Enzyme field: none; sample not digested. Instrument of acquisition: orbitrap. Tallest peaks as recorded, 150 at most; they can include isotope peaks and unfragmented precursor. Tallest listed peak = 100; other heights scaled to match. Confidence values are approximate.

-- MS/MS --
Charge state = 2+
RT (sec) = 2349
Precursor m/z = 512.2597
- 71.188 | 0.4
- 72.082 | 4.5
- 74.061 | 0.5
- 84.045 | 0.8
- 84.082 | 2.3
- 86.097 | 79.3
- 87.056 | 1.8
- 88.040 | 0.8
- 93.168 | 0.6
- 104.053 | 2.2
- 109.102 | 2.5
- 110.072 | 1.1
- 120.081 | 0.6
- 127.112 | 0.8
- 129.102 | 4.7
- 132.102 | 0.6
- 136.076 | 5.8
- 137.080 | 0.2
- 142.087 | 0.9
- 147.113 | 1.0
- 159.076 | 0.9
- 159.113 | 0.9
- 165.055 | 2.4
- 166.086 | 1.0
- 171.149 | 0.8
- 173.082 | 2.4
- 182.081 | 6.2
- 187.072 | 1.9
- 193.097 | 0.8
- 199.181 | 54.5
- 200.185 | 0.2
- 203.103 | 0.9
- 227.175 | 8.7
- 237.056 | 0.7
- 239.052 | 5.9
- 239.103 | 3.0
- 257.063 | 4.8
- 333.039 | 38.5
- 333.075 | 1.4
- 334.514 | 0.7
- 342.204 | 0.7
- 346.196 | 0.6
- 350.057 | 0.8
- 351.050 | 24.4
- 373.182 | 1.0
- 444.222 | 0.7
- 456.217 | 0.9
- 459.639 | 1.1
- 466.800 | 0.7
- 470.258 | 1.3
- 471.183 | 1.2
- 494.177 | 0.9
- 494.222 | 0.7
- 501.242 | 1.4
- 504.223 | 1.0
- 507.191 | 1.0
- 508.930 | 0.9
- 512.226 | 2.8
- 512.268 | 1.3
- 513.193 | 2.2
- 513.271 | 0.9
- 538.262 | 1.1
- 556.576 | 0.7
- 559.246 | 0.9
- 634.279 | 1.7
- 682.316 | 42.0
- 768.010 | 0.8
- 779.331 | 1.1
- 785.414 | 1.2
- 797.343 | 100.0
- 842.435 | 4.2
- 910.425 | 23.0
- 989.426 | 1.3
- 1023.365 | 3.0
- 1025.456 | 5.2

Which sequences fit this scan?
IIDTRDAGY
Confidence: 99%

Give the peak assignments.
T immonium 74.061 | L/I immonium 86.097 | D immonium 88.040 | Y immonium 136.076 | Y immonium iso1 137.080 | int(DA-CO) 159.076 | y1 182.081 | int(DA) 187.072 | a2 199.181 | a2 iso1 200.185 | b2 227.175 | y2 239.103 | b3 342.204 | int(DTR) 373.182 | int(TRDA) 444.222 | y6 682.316 | y7-H2O 779.331 | b7 785.414 | y7 797.343 | b8 842.435 | y8 910.425

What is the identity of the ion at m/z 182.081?
The signal at m/z 182.081 is annotated y1: the last residue (Y), charge 1+.

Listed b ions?
b2, b3, b7 and b8.